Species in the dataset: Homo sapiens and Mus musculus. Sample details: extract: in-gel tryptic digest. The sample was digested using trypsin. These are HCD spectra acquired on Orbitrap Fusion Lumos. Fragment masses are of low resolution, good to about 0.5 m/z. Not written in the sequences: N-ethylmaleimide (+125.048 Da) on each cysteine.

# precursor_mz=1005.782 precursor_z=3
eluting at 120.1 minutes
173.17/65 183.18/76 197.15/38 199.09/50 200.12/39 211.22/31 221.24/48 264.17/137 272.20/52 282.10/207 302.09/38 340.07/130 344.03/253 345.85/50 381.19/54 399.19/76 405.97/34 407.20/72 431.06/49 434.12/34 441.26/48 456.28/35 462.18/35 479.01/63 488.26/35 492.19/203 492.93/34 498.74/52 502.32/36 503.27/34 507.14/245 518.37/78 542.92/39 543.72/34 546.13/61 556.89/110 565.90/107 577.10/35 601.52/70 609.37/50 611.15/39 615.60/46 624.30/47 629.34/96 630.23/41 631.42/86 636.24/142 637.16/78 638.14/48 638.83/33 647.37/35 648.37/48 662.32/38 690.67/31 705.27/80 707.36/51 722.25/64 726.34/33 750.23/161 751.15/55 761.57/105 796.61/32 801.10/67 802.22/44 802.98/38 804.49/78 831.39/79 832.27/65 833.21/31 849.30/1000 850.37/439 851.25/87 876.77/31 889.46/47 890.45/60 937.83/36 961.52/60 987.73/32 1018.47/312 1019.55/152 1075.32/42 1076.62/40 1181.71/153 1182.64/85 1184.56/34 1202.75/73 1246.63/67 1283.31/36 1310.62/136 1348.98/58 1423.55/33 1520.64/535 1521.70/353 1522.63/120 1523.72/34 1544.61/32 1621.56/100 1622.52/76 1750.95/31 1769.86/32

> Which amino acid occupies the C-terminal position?
The residue is lysine (K).

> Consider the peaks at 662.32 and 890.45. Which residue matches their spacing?
The gap comes to 228.13. The residue that fits is cysteine (C) with N-ethylmaleimide, residue mass 228.06.

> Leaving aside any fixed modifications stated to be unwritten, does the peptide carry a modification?
Nope.

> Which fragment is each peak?
492.19 is y(4)+, 662.32 is y(6)+ +GL, 890.45 is y(7)+ +C, 961.52 is y(8)+ +A, 1018.47 is y(9)+ +G, 1310.62 is y(11)+ +EY, 1423.55 is y(12)+ +L, 1520.64 is y(13)+ +P, 1621.56 is y(14)+ +T, 344.03 is b(2)+ +CD, 507.14 is b(3)+ +Y, 636.24 is b(4)+ +E, 750.23 is b(5)+ +N, 849.30 is b(6)+ +V, 1181.71 is y(21)-H2O++, 722.25 is a(5)+, 637.16 is b(4)+ M+1, 751.15 is b(5)+ M+1, 850.37 is b(6)+ M+1, 1019.55 is y(9)+ M+1, 1521.70 is y(13)+ M+1, 1622.52 is y(14)+ M+1

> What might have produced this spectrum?
CDYENVPTTVFTPLEYGACGLSEEK
Certainty: very high, 99%
Alternatives: -

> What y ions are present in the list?
y4, y6, y7, y8, y9, y11, y12, y13 and y14.

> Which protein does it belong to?
Thioredoxin reductase 1, cytoplasmic (TXNRD1, Q16881, Homo sapiens), residues 515 to 539.

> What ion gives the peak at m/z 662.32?
The signal at m/z 662.32 is annotated y(6)+: the last 6 residues (GLSEEK), charge 1+.